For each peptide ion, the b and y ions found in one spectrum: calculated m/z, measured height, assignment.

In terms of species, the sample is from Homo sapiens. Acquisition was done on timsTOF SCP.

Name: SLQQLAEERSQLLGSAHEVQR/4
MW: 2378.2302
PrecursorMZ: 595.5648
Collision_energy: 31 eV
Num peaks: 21
329.182 48 b3+
334.677 46 y5++
370.196 54 y6++
402.246 22 y3+
442.223 100 y8++
457.241 21 b4+
528.278 32 b9++
531.289 50 y4+
555.307 40 y10++
570.325 52 b5+
641.362 15 b6+
668.347 32 y5+
739.385 51 y6+
740.903 36 y13++
770.404 27 b7+
805.424 21 y14++
826.417 36 y7+
869.945 64 y15++
883.438 25 y8+
905.464 33 y16++
996.522 23 y9+

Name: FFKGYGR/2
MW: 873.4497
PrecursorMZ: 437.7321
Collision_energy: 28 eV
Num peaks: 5
395.204 35 y3+
452.225 88 y4+
580.320 100 y5+
700.345 20 b6+
727.389 31 y6+

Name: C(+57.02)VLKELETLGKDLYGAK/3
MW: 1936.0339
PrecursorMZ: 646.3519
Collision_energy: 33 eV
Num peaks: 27
260.106 100 b2+
275.171 70 y3+
276.163 52 y5++
372.210 77 b6++
373.190 40 b3+
397.724 68 y7++
426.235 80 y8++
436.731 98 b7++
438.235 57 y4+
487.255 69 b8++
501.285 53 b4+
551.319 37 y5+
572.308 68 b10++
597.822 60 y11++
630.328 78 b5+
654.364 49 y12++
666.346 42 y6+
693.869 50 b12++
750.411 63 b13++
782.933 62 y14++
794.441 54 y7+
839.475 53 y15++
851.462 54 y8+
872.455 22 b7+
964.546 43 y9+
973.502 47 b8+
1065.594 51 y10+

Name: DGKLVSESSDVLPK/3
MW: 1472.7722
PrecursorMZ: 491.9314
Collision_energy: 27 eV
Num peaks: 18
244.166 73 y2+
300.671 28 b6++
301.151 62 b3+
357.250 40 y3+
408.709 25 b8++
414.235 62 b4+
456.318 21 y4+
513.303 65 b5+
571.345 100 y5+
600.335 28 b6+
658.377 75 y6+
679.880 52 y13++
729.378 34 b7+
745.409 72 y7+
874.452 10 y8+
1018.469 9 b10+
1060.552 9 y10+
1117.537 10 b11+

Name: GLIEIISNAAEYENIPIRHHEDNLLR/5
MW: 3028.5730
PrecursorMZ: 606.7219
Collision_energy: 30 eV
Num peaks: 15
284.197 50 b3+
401.287 38 y3+
413.239 55 b4+
448.733 9 y7++
515.330 70 y4+
517.262 81 y8++
526.324 51 b5+
595.313 66 y9++
630.357 56 y5+
700.381 50 y11++
756.923 100 y12++
759.400 20 y6+
813.945 38 y13++
878.466 59 y14++
959.998 44 y15++

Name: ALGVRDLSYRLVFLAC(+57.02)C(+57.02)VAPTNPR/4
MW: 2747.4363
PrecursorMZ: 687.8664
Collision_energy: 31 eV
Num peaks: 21
242.150 30 b3+
292.661 25 y5++
328.180 4 y6++
386.215 29 y3+
487.262 34 y4+
488.267 18 b9++
537.745 22 y9++
566.317 30 b10++
584.315 100 y5+
612.346 10 b6+
655.352 46 y6+
672.393 29 b12++
745.928 32 b13++
754.421 26 y7+
802.470 26 b14++
837.988 22 b15++
914.451 17 y8+
918.003 29 b16++
998.019 34 b17++
1047.553 14 b18++
1083.072 4 b19++

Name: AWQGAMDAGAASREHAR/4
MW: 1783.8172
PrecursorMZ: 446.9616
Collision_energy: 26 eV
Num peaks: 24
192.111 20 y3++
246.156 7 y2+
258.124 19 b2+
378.199 29 y6++
383.215 26 y3+
386.182 16 b3+
413.718 25 y7++
443.204 26 b4+
449.236 42 y8++
477.747 100 y9++
512.258 42 y4+
513.265 42 y10++
514.241 22 b5+
570.779 28 y11++
636.299 25 y12++
637.291 24 b13++
645.281 15 b6+
671.818 27 y13++
700.328 23 y14++
701.812 26 b14++
755.391 8 y6+
760.308 13 b7+
764.358 16 y15++
897.465 3 y8+

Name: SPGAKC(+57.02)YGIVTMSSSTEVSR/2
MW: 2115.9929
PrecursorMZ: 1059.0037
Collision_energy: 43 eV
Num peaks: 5
313.151 52 b4+
441.246 100 b5+
601.276 71 b6+
764.340 35 b7+
1033.514 54 b10+

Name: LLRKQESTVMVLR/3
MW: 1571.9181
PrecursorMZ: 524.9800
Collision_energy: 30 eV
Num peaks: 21
227.175 27 b2+
259.660 76 y4++
288.203 51 y2+
320.219 44 b5++
383.277 44 b3+
387.271 40 y3+
478.780 61 b8++
511.371 27 b4+
518.312 100 y4+
528.314 60 b9++
593.834 32 b10++
617.380 50 y5+
639.430 48 b5+
643.368 72 b11++
673.882 42 y11++
718.428 18 y6+
730.424 34 y12++
768.473 39 b6+
805.460 18 y7+
855.505 24 b7+
934.503 17 y8+

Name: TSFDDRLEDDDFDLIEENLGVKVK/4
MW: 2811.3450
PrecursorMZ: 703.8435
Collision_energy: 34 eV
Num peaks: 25
246.181 75 y2+
374.276 47 y3+
379.250 91 y7++
451.182 51 b4+
473.345 100 y4+
508.293 93 y9++
530.366 64 y5+
564.835 98 y10++
621.377 33 y11++
643.450 45 y6+
655.263 22 b11++
678.890 92 y12++
722.310 49 b6+
728.797 29 b12++
752.424 55 y13++
757.493 71 y7+
786.310 60 b13++
835.394 27 b7+
867.451 40 y15++
886.536 35 y8+
924.965 52 y16++
963.916 54 b16++
964.437 25 b8+
1015.578 22 y9+
1356.773 51 y12+

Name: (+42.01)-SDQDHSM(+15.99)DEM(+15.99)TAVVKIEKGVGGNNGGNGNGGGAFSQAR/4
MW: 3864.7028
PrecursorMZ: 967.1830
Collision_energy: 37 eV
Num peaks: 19
373.135 20 b3+
461.247 32 y4+
552.183 54 b9++
608.315 31 y5+
676.224 77 b11++
679.352 59 y6+
711.743 26 b12++
712.253 71 b6+
736.374 75 y7+
793.395 41 y8+
796.351 84 y18++
850.417 49 y9+
859.289 54 b7+
931.401 100 b16++
964.460 43 y10+
974.316 26 b8+
1002.965 36 y22++
1021.481 37 y11+
1192.545 45 y13+